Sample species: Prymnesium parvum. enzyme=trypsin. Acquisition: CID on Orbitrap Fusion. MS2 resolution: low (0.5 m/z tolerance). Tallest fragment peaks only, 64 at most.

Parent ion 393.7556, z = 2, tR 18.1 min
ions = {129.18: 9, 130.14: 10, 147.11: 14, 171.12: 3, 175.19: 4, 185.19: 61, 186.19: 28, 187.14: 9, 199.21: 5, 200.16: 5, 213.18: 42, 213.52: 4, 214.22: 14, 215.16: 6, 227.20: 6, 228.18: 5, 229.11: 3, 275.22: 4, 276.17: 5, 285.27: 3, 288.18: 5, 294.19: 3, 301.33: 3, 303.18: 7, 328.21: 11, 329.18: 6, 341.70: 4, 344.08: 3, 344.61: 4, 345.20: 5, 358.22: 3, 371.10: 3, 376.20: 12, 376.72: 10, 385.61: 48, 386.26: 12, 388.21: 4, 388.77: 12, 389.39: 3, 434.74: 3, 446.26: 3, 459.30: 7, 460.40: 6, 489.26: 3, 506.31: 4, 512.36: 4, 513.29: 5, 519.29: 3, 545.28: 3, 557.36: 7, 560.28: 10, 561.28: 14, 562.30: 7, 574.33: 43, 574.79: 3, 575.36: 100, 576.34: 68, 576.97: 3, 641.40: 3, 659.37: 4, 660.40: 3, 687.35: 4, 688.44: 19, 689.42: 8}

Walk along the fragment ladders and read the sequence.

Neutral mass 785.497 Da (precursor m/z 393.7556, 2+).

y ladder (C-terminus first), start = water + proton (19.018):
y1 147.11: +128.09 = K/Q
y2 275.22: +128.11 = K/Q
y3 388.21: +112.99 = L/I
y4 459.30: +71.09 = A
y5 574.33: +115.03 = D
Mass difference, last y ion to MH+: 212.17 = a gap that fits D + P, or L/I + V (order open)

The b ladder begins at 1.007 (a proton) and is read from the N-terminus:
b2 213.18: +212.17 = a gap that fits D + P, or L/I + V (order open)
b3 328.21: +115.03 = D
b5 512.36: +184.15 = a gap that fits A + L/I, or P + S (order open)
How far from the last b ion to MH+ minus water? 256.13 = maybe K/Q + K/Q

Reading, N- to C-terminus: {212.17}DAL(K/Q)(K/Q) (unresolved stretches are given as masses). Mass does not tell L from I, so L stands for either.

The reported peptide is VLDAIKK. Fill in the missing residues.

212.17: VL, 212.152 by calculation
Total: 785.501 Da calculated, 785.497 Da from the precursor.

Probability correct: 98%
Peak assignments: 129.18: y1-H2O; 130.14: y1-NH3; 147.11: y1; 185.19: a2; 213.18: b2; 275.22: y2; 328.21: b3; 385.61: precursor-NH3^2; 388.21: y3; 459.30: y4; 512.36: b5; 557.36: y5-NH3; 574.33: y5